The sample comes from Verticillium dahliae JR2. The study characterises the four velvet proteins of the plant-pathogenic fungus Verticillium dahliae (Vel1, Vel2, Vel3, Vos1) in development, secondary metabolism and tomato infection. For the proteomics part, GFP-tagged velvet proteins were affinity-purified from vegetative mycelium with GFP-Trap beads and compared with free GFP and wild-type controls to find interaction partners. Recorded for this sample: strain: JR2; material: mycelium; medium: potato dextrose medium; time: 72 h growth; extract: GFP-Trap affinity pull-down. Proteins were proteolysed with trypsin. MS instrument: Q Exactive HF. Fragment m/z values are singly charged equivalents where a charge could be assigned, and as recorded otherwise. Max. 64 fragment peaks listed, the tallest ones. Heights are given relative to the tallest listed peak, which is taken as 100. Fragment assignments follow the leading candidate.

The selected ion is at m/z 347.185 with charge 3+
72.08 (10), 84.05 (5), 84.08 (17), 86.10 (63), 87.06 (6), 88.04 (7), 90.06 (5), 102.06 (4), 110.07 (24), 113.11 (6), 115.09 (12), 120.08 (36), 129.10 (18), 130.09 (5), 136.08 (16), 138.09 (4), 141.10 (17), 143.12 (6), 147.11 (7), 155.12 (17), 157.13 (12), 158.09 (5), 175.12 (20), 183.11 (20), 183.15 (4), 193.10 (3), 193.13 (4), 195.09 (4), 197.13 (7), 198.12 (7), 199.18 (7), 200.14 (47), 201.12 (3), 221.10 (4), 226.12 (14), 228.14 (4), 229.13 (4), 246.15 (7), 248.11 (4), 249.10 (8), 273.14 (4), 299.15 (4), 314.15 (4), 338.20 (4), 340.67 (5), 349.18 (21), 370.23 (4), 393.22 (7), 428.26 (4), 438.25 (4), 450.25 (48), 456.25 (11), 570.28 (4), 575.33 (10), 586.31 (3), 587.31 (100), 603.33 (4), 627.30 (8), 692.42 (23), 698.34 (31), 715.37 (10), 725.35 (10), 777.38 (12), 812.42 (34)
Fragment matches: y1 +R = 175.12, y2 +A = 246.15, y3 +F = 393.22, y4 +G = 450.25, y5 +H = 587.31, y6 +Q = 715.37, y7 +P = 812.42, b2 +NL = 228.14, y1-17 = 158.09, y2-17 = 229.13, y5-17 = 570.28, y6-17 = 698.34, a1 = 87.06, a2 = 200.14, internal HG = 195.09, internal PQ-28 = 198.12, internal PQ = 226.12, immonium Q-17 = 84.05, immonium L/I = 86.10, immonium H = 110.07, immonium F = 120.08
Peptide: NLPQHGFAR - 0.99
Modified residues: none | Elemental formula: C46H70N16O12 | Calculated monoisotopic mass: 1038.5359 Da | Share of listed intensity explained: 57% | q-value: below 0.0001 | Taxon: Verticillium dahliae | Measured neutral mass: 1038.533 Da